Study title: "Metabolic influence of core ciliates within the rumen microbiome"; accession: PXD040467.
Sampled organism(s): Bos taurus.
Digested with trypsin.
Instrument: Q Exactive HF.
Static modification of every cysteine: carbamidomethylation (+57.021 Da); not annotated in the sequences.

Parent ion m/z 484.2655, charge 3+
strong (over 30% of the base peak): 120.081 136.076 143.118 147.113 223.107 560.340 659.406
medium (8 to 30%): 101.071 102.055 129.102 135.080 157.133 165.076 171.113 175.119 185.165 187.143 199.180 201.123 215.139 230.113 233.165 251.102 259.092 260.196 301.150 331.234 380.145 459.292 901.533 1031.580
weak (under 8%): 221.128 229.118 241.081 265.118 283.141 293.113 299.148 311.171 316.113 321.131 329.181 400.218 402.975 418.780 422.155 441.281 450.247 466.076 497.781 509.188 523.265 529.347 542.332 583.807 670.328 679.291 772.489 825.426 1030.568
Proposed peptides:
1. GLSYEEIVTQALK | firm
Modifications: none; Molecular formula: C65H107N15O22; Precursor mass error: +2.2 ppm; Explained intensity: 70%; Bond coverage: 10 of 12; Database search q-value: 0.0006; Protein match: LOC788112 protein (LOC788112, A5PJH7); Position in protein: 24-36; Organism: Bos taurus; Order taken from the database: G1-L2, S3-Y4
Fragment matches: 101.071 Q immonium | 102.055 E immonium | 129.102 y1-18 | 136.076 Y immonium | 143.118 a2 | 147.113 y1 | 171.113 b2 | 201.123 internal LS | 223.107 internal SY-28 | 230.113 internal TQ | 241.081 internal EE-18 | 251.102 internal SY | 259.092 internal EE | 260.196 y2 | 265.118 internal YE-28 | 283.141 internal TQA-18 | 293.113 internal YE | 301.150 internal TQA | 311.171 internal VTQ-18 | 329.181 internal VTQ | 331.234 y3 | 380.145 internal SYE | 400.218 internal VTQA | 422.155 internal YEE | 441.281 y4-18 | 459.292 y4 | 509.188 internal SYEE | 542.332 y5-18 | 560.340 y5 | 659.406 y6 | 679.291 b6 | 772.489 y7 | 901.533 y8 | 1030.568 y9